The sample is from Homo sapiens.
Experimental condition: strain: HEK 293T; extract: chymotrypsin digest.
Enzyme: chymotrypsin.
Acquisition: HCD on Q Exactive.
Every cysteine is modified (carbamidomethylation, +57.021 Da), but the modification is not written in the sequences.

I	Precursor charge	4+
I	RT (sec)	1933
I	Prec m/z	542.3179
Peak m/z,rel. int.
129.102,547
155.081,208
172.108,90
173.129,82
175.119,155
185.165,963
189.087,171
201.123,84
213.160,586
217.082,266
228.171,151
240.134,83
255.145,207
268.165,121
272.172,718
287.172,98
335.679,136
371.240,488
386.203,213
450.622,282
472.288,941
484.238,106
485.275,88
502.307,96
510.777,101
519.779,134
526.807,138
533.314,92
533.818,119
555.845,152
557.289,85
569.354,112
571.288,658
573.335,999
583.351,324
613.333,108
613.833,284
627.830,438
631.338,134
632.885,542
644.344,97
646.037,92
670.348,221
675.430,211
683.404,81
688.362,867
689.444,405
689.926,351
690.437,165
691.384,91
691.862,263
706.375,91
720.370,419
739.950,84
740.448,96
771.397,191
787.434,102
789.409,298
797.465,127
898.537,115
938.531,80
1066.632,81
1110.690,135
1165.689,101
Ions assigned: y1 (175.12), y2 (272.17), y3 (371.24), y4 (472.29), y5 (573.34), y5 2+ (287.17), y6 (688.36), y7 (789.41), b2 (213.16), b10 (1110.69), b10 2+ (555.85), b12 2+ (632.89), b14 2+ (739.95), b15 2+ (797.47), y2-NH3 (255.15), y6-H2O (670.35), y6-H2O 2+ (335.68), y7-H2O (771.40), y7-H2O 2+ (386.20), y10-H2O 2+ (519.78), a2 (185.17), internal PG (155.08), internal TV-CO (173.13), internal TD-CO (189.09), internal TV (201.12), internal TD (217.08), internal VK (228.17), internal IPG (268.17), internal PGLTD (484.24), b14 2+ 13C (740.45)
Suggested sequence: VIVKKGEKDIPGLTDTTVPR [secure, 99%]
Modified residues: none | Matched intensity: 59% | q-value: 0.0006 | Taxon: Homo sapiens | Precursor neutral mass: 2165.242 Da | Termini: one end was not made by the enzyme